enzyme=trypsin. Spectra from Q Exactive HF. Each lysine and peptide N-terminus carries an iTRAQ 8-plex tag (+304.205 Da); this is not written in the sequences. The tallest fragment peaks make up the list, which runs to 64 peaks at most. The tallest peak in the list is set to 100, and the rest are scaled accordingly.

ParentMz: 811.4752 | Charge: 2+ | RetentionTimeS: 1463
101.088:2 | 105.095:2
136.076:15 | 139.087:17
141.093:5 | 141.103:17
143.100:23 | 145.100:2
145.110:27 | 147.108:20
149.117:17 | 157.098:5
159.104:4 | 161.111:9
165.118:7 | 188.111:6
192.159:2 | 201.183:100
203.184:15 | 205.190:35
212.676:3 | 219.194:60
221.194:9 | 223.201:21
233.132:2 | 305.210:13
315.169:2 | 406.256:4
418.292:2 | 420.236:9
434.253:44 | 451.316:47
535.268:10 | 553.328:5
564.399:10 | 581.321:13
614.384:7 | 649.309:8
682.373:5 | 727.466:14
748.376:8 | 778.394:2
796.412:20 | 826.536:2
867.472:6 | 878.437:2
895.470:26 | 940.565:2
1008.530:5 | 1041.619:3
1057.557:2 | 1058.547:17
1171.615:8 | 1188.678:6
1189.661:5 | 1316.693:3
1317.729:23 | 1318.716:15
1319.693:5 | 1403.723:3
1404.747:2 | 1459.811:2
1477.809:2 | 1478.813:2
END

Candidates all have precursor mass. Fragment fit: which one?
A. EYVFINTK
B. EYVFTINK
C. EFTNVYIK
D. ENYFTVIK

Answer: C (EFTNVYIK).

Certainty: 99%
Peak labels: imm(Y) (136.076), whole tag (305.210), a(1) (406.256), b(1) (434.253), y(1) (451.316), a(2) (553.328), y(2) (564.399), b(2) (581.321), b(3) (682.373), y(3) (727.466), b(4)-H2O (778.394), b(4) (796.412), y(4) (826.536), b(5)-NH3 (878.437), b(5) (895.470), y(5) (940.565), y(6) (1041.619), b(6) (1058.547), b(7) (1171.615), y(7) (1188.678)